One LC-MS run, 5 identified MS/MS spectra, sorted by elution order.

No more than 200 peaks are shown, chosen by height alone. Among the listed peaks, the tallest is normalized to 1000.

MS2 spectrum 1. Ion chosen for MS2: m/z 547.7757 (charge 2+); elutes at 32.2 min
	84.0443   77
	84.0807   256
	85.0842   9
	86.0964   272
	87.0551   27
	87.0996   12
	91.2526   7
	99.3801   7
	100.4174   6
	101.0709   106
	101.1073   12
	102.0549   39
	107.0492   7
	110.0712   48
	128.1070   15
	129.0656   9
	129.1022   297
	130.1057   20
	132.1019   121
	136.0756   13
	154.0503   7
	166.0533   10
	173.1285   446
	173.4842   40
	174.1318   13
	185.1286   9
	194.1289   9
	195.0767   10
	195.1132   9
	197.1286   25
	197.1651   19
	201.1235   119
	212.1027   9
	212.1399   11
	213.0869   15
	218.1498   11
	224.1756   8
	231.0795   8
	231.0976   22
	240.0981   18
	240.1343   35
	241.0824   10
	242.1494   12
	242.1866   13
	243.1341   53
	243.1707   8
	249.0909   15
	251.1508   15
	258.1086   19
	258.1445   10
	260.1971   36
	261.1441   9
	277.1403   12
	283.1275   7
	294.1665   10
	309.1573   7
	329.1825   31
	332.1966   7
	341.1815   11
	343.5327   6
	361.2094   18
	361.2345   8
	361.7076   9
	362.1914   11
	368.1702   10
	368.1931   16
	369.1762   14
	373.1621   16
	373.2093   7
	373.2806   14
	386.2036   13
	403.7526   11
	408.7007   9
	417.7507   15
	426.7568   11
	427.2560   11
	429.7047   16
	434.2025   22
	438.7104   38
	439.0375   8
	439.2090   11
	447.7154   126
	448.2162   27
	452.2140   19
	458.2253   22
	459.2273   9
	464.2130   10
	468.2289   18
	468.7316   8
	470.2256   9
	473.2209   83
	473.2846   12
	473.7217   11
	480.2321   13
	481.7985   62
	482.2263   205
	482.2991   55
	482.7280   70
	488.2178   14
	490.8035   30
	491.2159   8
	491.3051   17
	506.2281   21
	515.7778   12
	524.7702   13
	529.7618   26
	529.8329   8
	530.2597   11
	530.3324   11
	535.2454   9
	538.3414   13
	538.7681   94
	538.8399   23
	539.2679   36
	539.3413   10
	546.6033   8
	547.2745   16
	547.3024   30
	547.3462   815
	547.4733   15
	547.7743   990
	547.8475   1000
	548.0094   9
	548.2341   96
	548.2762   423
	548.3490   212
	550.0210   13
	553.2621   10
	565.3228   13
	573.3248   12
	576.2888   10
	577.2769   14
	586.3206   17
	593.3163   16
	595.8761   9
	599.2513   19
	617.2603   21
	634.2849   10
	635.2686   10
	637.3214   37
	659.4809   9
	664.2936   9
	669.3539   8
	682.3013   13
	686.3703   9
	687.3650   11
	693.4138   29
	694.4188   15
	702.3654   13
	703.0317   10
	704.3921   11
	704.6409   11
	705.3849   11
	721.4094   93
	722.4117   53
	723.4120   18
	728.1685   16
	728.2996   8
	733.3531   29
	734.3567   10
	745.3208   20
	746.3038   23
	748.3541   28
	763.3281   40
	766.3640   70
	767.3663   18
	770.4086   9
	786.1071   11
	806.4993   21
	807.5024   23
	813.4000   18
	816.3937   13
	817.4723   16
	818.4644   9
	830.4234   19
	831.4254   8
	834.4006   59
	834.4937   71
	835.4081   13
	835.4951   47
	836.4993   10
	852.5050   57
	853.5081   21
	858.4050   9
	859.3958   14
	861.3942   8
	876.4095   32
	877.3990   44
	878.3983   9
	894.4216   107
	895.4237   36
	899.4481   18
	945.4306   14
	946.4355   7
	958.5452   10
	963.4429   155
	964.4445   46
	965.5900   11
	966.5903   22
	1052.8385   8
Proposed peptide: SLQEKM(+15.99)TEI
How sure: 99%
Alternatives: none found
Mods: oxidation on M6
Mass error: +3.9 ppm
Measured neutral mass: 1093.537 Da
Explained peaks:
y1	132.1019
y2	261.1441
y3	362.1914
y5	637.3214
y6	766.3640
y7	894.4216
y7^2	447.7154
b2	201.1235
b3	329.1825
b4	458.2253
b5	586.3206
b6	733.3531
b7	834.4006
b8	963.4429
b8^2	482.2263
y2-H2O	243.1341
y4-H2O	491.2159
y5-CH4SO	573.3248
y6-CH4SO	702.3654
y6-H2O	748.3541
y7-CH4SO	830.4234
y7-H2O	876.4095
y7-NH3	877.3990
y7-H2O^2	438.7104
b6-CH4SO	669.3539
b7-CH4SO	770.4086
b7-H2O	816.3937
b7-H2O^2	408.7007
b8-CH4SO	899.4481
b8-H2O	945.4306
b8-H2O^2	473.2209
a2	173.1285
p-CH4SO^2	515.7778
p-H2O^2	538.7681
p^2	547.7743
TE-H2O internal	213.0869
M(+15.99)T-H2O internal	231.0795
TE internal	231.0976
QE-H2O internal	240.0981
EK-H2O internal	240.1343
LQ internal	242.1494
M(+15.99)T internal	249.0909
QE internal	258.1086
EK internal	258.1445
QEK-H2O internal	368.1931
QEK internal	386.2036
EKM(+15.99)T internal	506.2281
E-H2O immonium	84.0443
K-NH3 immonium	84.0807
L/I immonium	86.0964
Q immonium	101.0709
K immonium	101.1073
E immonium	102.0549
K-NH3 immonium 13C	85.0842
L/I immonium 13C	87.0996
a2 13C	174.1318
y7-H2O^2 13C	439.2090
y7^2 13C	448.2162
b4 13C	459.2273
b8-H2O^2 13C	473.7217
b8^2 13C	482.7280
p-H2O^2 13C	539.2679
b6 13C	734.3567
y6 13C	767.3663
y7-CH4SO 13C	831.4254
b7 13C	835.4081
y7-NH3 13C	878.3983
y7 13C	895.4237
b8-H2O 13C	946.4355
b8 13C	964.4445

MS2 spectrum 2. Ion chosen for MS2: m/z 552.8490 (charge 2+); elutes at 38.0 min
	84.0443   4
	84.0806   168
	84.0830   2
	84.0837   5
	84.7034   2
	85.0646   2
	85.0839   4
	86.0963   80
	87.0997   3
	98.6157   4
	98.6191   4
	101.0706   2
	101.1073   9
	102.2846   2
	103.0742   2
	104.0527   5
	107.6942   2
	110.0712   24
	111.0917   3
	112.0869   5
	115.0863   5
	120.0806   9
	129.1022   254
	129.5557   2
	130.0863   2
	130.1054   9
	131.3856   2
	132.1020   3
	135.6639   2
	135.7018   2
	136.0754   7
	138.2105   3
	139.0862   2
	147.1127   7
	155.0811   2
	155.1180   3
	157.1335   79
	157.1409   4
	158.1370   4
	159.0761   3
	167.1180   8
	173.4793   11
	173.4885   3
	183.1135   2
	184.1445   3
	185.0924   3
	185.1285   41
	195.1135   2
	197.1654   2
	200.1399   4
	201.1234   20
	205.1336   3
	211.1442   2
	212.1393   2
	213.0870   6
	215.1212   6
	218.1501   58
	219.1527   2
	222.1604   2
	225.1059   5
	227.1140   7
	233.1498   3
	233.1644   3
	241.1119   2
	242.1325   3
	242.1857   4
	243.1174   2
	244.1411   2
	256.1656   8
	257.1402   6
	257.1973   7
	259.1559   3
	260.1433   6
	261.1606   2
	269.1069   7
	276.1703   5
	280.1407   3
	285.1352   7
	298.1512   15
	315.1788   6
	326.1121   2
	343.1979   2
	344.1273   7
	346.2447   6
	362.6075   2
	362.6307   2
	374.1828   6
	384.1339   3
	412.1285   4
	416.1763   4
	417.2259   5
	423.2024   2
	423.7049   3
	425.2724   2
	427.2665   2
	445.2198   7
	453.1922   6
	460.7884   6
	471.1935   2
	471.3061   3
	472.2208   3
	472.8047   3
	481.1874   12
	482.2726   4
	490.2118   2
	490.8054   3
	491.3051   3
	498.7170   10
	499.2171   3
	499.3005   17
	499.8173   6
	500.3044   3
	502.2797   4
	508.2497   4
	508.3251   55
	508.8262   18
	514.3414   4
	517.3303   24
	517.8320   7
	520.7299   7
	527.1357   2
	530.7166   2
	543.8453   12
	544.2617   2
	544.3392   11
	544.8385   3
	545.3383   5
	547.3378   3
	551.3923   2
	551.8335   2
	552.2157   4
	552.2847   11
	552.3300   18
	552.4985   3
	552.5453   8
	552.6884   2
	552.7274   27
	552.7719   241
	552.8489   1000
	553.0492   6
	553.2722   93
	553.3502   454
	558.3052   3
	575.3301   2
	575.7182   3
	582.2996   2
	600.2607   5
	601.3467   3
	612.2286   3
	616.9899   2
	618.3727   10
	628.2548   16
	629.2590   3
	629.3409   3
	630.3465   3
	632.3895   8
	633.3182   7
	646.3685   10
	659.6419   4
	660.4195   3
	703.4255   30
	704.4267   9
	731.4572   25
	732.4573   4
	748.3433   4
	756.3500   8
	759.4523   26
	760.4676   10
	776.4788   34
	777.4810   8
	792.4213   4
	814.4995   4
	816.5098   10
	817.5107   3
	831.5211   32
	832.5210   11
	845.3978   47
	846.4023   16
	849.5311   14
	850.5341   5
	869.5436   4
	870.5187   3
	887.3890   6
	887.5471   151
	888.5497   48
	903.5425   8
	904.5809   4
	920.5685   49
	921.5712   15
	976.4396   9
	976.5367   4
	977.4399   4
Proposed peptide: ALASRFLKKA
How sure: 99%
Alternatives: none found
Mods: none
Mass error: +1.7 ppm
Measured neutral mass: 1103.683 Da
Explained peaks:
y2	218.1501
y3	346.2447
y7	849.5311
y7^2	425.2724
y8	920.5685
y8^2	460.7884
y9^2	517.3303
b2	185.1285
b3	256.1656
b4	343.1979
b5	499.3005
b6	646.3685
b7	759.4523
b8	887.5471
b9^2	508.3251
y2-H2O	200.1399
y2-NH3	201.1234
y7-H2O	831.5211
y8-NH3	903.5425
b2-H2O	167.1180
b5-NH3	482.2726
b6-NH3	629.3409
b8-H2O	869.5436
b8-NH3	870.5187
a2	157.1335
a5	471.3061
a6	618.3727
a7	731.4572
p-H2O^2	543.8453
p-NH3^2	544.3392
p^2	552.8489
AS internal	159.0761
FL-CO internal	233.1644
LK internal	242.1857
SR internal	244.1411
KK internal	257.1973
FL internal	261.1606
ASR internal	315.1788
K-NH3 immonium	84.0806
L/I immonium	86.0963
K immonium	101.1073
R-NH3 immonium	112.0869
F immonium	120.0806
L/I immonium 13C	87.0997
a2 13C	158.1370
y2 13C	219.1527
b5 13C	500.3044
b9^2 13C	508.8262
y9^2 13C	517.8320
p-NH3^2 13C	544.8385
p^2 13C	553.3502
a7 13C	732.4573
y7-H2O 13C	832.5210
y7 13C	850.5341
b8 13C	888.5497
y8 13C	921.5712
Another precursor seems to contribute: KMPDMHFKA, 2+, precursor 552.77. Ions: b2 260.1433, b4 472.2208, y4 502.2797, y5 633.3182, y6 748.3433, y7 845.3978, b7 887.3890, y8 976.4396

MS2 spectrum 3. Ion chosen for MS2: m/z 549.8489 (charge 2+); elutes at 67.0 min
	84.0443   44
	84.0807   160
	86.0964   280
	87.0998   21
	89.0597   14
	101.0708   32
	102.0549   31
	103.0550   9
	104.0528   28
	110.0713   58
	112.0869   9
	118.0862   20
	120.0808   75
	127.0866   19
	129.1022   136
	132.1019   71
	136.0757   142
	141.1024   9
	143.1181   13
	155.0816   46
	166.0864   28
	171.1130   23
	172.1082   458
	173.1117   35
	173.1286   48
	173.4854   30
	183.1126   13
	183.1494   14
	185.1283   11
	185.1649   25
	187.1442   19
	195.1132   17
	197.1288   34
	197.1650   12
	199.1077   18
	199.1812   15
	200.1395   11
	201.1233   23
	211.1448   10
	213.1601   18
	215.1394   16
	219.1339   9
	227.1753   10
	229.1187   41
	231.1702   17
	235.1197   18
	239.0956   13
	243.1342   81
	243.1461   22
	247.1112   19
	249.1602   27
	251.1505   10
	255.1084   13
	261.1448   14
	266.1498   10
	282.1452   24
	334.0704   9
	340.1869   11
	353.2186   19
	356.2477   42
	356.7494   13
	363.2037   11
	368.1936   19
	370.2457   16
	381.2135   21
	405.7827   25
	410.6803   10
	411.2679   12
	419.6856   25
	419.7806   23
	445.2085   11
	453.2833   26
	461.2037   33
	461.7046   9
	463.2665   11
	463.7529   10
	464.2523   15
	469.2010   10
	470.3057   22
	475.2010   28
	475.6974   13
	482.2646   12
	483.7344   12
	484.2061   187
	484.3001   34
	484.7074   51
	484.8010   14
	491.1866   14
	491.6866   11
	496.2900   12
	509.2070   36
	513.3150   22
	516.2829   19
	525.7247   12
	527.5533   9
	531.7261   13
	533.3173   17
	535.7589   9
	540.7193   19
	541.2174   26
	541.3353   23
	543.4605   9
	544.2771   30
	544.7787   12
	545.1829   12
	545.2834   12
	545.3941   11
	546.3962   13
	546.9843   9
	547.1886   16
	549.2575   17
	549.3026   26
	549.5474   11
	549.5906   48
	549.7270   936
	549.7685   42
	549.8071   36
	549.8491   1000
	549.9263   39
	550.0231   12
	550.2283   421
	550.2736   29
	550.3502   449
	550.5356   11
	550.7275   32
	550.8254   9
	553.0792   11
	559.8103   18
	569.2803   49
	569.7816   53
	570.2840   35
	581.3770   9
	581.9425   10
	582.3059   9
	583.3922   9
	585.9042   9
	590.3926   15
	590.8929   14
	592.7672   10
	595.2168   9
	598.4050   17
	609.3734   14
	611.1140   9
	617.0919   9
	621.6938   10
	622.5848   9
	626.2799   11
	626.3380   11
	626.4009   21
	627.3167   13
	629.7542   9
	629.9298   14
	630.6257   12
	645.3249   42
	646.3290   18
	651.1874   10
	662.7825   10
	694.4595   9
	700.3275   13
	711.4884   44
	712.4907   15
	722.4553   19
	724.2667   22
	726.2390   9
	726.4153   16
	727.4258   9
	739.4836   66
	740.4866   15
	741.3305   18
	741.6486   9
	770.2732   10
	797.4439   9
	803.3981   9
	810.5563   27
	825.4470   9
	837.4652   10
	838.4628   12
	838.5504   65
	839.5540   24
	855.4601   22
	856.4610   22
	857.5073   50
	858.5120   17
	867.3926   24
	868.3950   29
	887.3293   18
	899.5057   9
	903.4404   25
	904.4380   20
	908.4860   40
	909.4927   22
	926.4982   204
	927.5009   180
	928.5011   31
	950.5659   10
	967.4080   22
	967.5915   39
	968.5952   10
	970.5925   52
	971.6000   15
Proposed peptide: KIDRLIVEL
How sure: 90%
Alternatives: KVRLELVEL (prob. 5%)
The fragments do not clearly separate these candidates.
Mods: none
Mass error: +2.2 ppm
Measured neutral mass: 1097.683 Da
Explained peaks (top candidate):
y1	132.1019
y2	261.1448
y7	857.5073
y8	970.5925
b4	513.3150
b5	626.4009
b6	739.4836
b6^2	370.2457
b7	838.5504
b7^2	419.7806
b8	967.5915
b8^2	484.3001
y2-H2O	243.1342
b3-NH3	340.1869
b4-NH3	496.2900
b5-NH3	609.3734
b6-NH3	722.4553
b7-NH3^2	411.2679
b8-NH3	950.5659
a5	598.4050
a6	711.4884
a7	810.5563
p-NH3^2	541.3353
p^2	549.8491
E-H2O immonium	84.0443
K-NH3 immonium	84.0807
L/I immonium	86.0964
E immonium	102.0549
R-NH3 immonium	112.0869
L/I immonium 13C	87.0998
b8^2 13C	484.8010
a6 13C	712.4907
b6 13C	740.4866
b7 13C	839.5540
y7 13C	858.5120
b8 13C	968.5952
y8 13C	971.6000

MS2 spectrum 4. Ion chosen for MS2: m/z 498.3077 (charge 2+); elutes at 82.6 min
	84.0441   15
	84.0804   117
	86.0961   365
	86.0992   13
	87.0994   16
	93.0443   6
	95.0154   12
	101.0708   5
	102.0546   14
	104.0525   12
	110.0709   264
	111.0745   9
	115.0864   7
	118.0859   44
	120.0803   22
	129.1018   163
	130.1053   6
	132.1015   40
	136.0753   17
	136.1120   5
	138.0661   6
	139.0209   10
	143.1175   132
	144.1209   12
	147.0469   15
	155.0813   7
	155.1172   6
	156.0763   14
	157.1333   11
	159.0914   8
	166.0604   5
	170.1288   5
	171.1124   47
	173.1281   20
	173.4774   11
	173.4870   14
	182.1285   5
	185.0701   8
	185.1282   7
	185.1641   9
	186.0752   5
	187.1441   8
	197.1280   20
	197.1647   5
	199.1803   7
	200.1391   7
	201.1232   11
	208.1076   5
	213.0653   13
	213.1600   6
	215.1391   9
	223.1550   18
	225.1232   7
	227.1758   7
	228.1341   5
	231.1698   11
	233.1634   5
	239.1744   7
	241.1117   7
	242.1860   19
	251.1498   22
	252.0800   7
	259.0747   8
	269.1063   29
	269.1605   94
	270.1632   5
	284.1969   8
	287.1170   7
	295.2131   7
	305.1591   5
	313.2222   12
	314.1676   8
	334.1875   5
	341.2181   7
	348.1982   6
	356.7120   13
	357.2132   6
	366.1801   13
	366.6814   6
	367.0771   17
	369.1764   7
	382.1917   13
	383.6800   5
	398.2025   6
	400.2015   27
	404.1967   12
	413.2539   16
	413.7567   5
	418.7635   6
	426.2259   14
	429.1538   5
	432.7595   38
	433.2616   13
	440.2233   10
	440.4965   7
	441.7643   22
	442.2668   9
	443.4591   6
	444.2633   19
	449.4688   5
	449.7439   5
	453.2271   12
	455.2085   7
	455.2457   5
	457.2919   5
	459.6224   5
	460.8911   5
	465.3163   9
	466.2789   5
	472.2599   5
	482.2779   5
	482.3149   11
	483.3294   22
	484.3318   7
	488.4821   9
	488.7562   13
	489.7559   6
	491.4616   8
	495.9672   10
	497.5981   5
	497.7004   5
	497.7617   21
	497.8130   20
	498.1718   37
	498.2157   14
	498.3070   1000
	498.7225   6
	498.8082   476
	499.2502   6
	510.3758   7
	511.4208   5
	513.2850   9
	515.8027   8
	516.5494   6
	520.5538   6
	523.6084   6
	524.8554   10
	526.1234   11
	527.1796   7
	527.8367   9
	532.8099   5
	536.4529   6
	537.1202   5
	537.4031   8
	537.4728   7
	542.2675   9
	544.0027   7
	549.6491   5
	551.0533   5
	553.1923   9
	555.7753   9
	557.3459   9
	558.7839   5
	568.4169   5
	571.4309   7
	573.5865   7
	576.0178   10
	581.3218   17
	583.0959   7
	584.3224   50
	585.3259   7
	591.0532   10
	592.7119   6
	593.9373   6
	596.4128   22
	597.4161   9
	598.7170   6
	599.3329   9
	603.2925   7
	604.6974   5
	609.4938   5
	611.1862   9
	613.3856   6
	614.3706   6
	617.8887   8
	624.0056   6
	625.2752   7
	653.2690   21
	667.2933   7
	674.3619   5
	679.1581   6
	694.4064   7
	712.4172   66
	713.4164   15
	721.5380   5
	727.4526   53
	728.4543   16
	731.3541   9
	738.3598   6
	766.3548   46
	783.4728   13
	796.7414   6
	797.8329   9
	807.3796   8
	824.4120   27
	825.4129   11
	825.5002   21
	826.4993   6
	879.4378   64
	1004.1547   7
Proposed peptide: GLIKAIMHL
How sure: 99%
Alternatives: none found
Mods: none
Mass error: +1.1 ppm
Measured neutral mass: 994.601 Da
Explained peaks:
y1	132.1015
y2	269.1605
y3	400.2015
y4	513.2850
y5	584.3224
y6	712.4172
y6^2	356.7120
y7	825.5002
y7^2	413.2539
b2	171.1124
b3	284.1969
b5	483.3294
b6	596.4128
b7	727.4526
b8^2	432.7595
y2-H2O	251.1498
y3-H2O	382.1917
y6-NH3^2	348.1982
b5-H2O	465.3163
b5-H2O^2	233.1634
a2	143.1175
a6	568.4169
p^2	498.3070
AI-CO internal	157.1333
AI internal	185.1282
LI-CO internal	199.1803
KA internal	200.1391
LI internal	227.1758
MH-CO internal	241.1117
IK internal	242.1860
MH internal	269.1063
IKA internal	313.2222
KAIM internal	444.2633
AIMH internal	453.2271
K-NH3 immonium	84.0804
L/I immonium	86.0961
M immonium	104.0525
H immonium	110.0709
L/I immonium 13C	87.0994
H immonium 13C	111.0745
a2 13C	144.1209
y2 13C	270.1632
y6^2 13C	357.2132
y7^2 13C	413.7567
b8^2 13C	433.2616
b5 13C	484.3318
p^2 13C	498.8082
y5 13C	585.3259
b6 13C	597.4161
y6 13C	713.4164
b7 13C	728.4543
y7 13C	826.4993

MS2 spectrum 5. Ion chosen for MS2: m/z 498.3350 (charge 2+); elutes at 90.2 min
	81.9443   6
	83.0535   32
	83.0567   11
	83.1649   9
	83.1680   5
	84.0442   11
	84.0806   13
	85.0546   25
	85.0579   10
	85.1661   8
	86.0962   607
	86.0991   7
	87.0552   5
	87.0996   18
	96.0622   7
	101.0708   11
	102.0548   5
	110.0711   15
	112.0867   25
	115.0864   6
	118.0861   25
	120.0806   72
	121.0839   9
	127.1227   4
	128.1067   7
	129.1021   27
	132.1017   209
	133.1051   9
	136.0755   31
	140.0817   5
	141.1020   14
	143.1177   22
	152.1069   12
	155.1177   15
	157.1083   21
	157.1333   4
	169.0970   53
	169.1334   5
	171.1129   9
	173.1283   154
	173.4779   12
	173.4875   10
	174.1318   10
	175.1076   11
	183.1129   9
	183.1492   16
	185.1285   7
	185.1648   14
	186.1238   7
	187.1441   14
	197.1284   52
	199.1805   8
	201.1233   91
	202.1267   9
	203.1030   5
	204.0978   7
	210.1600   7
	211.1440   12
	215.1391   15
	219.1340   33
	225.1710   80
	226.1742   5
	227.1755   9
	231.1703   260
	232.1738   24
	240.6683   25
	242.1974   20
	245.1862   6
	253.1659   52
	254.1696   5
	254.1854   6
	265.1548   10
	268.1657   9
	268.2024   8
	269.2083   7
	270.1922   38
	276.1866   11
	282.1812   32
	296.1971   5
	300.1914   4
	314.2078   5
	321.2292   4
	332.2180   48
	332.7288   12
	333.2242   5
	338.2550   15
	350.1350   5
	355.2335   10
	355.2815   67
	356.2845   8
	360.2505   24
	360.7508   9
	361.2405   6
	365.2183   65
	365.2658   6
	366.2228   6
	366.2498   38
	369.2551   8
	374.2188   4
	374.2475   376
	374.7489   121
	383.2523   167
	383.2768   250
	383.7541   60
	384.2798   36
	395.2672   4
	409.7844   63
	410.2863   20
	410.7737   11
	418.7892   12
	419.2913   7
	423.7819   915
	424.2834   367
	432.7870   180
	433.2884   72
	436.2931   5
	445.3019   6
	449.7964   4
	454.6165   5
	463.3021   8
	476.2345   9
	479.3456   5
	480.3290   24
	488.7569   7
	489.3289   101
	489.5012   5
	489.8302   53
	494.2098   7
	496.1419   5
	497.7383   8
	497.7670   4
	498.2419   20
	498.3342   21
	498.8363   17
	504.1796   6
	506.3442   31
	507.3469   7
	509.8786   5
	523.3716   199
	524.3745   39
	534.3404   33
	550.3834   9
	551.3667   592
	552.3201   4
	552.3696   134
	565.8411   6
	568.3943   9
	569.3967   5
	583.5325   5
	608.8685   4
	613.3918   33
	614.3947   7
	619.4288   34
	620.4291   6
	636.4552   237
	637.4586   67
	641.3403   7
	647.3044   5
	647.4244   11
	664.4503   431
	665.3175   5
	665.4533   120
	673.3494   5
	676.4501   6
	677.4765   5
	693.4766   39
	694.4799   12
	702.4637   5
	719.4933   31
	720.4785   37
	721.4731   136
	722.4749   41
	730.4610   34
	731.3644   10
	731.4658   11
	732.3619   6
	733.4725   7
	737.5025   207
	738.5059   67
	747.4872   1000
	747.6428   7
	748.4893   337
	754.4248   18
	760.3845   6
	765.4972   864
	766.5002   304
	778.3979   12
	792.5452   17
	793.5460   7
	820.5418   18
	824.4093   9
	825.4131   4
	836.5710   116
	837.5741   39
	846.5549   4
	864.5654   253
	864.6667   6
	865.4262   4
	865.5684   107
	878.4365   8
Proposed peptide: RLLPALTVL
How sure: 99%
Alternatives: none found
Mods: none
Mass error: +1.6 ppm
Measured neutral mass: 994.655 Da
Explained peaks:
y1	132.1017
y2	231.1703
y3	332.2180
y4	445.3019
y6	613.3918
b2	270.1922
b3	383.2768
b4	480.3290
b4^2	240.6683
b5	551.3667
b5^2	276.1866
b6	664.4503
b6^2	332.7288
b7	765.4972
b7^2	383.2523
b8	864.5654
b8^2	432.7870
y3-H2O	314.2078
b2-NH3	253.1659
b3-H2O	365.2658
b3-NH3	366.2498
b4-NH3	463.3021
b5-NH3	534.3404
b6-NH3	647.4244
b7-H2O	747.4872
b7-H2O^2	374.2475
b8-H2O	846.5549
b8-H2O^2	423.7819
a2	242.1974
a3	355.2815
a5	523.3716
a6	636.4552
a7	737.5025
a8	836.5710
p-H2O^2	489.3289
p^2	498.3342
PA-CO internal	141.1020
AL-CO internal	157.1333
PA internal	169.0970
TV-CO internal	173.1283
TV-H2O internal	183.1129
LP-CO internal	183.1492
AL internal	185.1285
LT-CO internal	187.1441
LT-H2O internal	197.1284
LL-CO internal	199.1805
TV internal	201.1233
LP internal	211.1440
LT internal	215.1391
LL internal	227.1755
LPA internal	282.1812
LLPA internal	395.2672
L/I immonium	86.0962
R-NH3 immonium	112.0867
L/I immonium 13C	87.0996
y1 13C	133.1051
TV-CO internal 13C	174.1318
TV internal 13C	202.1267
y2 13C	232.1738
b2-NH3 13C	254.1696
y3 13C	333.2242
a3 13C	356.2845
b7-H2O^2 13C	374.7489
b7^2 13C	383.7541
b3 13C	384.2798
b8-H2O^2 13C	424.2834
b8^2 13C	433.2884
p-H2O^2 13C	489.8302
p^2 13C	498.8363
a5 13C	524.3745
b5 13C	552.3696
y6 13C	614.3947
a6 13C	637.4586
b6 13C	665.4533
a7 13C	738.5059
b7-H2O 13C	748.4893
b7 13C	766.5002
a8 13C	837.5741
b8 13C	865.5684

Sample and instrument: The sample is from Homo sapiens. The sample: run type: fraction series; strain: SK-N-MC expressing HLA-A*02:01; material: cells; health: Ewing sarcoma; treatment: interferon gamma; dose: 100 IU/mL; time: 24 h; extract: HLA class I peptides (bb7.2 immunoprecipitation); fraction: 7. No enzymatic digestion preceded the measurement of these peptides. Spectra from Orbitrap Fusion, fragmentation method HCD.